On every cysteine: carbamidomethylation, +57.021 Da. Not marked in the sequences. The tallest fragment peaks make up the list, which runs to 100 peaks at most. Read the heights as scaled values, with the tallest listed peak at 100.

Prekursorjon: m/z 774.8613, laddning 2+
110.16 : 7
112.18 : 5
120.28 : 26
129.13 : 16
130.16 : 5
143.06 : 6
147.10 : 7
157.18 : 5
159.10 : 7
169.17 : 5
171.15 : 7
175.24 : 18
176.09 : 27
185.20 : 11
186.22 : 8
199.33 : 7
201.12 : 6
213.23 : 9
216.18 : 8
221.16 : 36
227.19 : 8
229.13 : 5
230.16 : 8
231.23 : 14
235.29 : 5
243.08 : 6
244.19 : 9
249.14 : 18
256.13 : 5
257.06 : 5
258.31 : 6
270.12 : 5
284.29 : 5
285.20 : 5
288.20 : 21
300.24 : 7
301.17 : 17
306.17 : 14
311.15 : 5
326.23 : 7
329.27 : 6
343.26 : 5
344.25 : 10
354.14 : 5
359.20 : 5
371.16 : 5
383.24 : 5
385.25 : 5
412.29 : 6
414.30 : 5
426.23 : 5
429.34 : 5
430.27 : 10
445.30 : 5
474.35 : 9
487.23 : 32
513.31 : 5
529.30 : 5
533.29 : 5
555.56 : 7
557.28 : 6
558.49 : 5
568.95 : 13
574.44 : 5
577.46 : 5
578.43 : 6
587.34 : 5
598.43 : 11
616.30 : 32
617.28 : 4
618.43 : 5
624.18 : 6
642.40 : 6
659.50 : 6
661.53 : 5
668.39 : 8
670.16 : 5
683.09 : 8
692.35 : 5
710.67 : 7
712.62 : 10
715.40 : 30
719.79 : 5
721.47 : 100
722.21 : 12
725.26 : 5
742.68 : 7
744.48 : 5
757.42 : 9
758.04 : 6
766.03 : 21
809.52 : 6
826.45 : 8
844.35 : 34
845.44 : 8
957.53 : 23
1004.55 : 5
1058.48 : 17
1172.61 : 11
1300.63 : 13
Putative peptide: FTGANTLEVEGEN[-17.0265]GK
Chance of being right: 0.70
Other candidates: none in contention
Neutral mass: 1547.708 Da
Annotated peaks: 221.16: a2; 844.35: y8; 487.23: y5; 616.30: y6; 715.40: y7; 957.53: y9; 288.20: b3-18; 766.03: precursor-18^2+; 249.14: b2; 1058.48: y10; 301.17: y3; 129.13: y1-18; 231.23: b2-18; 306.17: b3; 1300.63: y13; 1172.61: y11; 430.27: y4; 474.35: b5-17; 826.45: y8-18; 845.44: y8 iso1; 147.10: y1; 412.29: y4-18; 359.20: b4-18; 617.28: y6 iso1

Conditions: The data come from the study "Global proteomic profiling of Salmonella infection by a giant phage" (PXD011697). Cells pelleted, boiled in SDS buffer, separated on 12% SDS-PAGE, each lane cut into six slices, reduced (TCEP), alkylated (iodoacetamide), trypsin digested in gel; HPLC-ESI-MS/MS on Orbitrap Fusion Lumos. Sample conditions: organism: Salmonella enterica serovar Typhimurium; material: cells; medium: M9CA medium with glucose. Enzyme used for proteolysis: trypsin. Mass spectrometer: Orbitrap Fusion Lumos. The fragment scans are low resolution (about ±0.5 m/z).